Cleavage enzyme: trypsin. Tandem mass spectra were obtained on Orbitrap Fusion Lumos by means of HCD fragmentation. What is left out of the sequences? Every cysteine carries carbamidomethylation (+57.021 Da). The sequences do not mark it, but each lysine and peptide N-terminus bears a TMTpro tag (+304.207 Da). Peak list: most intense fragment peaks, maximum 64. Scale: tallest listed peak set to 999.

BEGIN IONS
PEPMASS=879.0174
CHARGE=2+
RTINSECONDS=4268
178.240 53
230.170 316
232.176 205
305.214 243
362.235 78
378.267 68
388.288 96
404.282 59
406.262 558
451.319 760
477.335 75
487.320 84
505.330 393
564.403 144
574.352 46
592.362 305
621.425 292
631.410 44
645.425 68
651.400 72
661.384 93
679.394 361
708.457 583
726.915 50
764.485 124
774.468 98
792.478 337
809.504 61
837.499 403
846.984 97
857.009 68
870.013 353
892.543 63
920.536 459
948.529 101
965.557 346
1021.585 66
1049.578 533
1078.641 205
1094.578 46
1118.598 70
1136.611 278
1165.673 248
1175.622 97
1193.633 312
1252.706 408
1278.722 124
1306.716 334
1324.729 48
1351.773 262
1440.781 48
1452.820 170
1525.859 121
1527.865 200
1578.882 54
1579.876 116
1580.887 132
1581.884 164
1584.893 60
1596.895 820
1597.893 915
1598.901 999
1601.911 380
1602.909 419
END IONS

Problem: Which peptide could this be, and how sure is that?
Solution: TVSSLQESGLK
Confidence: confident, 99%

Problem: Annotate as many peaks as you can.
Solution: 305.214 whole tag | 378.267 a1 | 406.262 b1 | 451.319 y1 | 477.335 a2 | 487.320 b2-H2O | 505.330 b2 | 564.403 y2 | 574.352 b3-H2O | 592.362 b3 | 621.425 y3 | 651.400 a4 | 661.384 b4-H2O | 679.394 b4 | 708.457 y4 | 764.485 a5 | 774.468 b5-H2O | 792.478 b5 | 837.499 y5 | 870.013 precursor-H2O++ | 892.543 a6 | 920.536 b6 | 948.529 y6-NH3 | 965.557 y6 | 1021.585 a7 | 1049.578 b7 | 1078.641 y7 | 1118.598 b8-H2O | 1136.611 b8 | 1165.673 y8 | 1175.622 b9-H2O | 1193.633 b9 | 1252.706 y9 | 1278.722 a10 | 1306.716 b10 | 1351.773 y10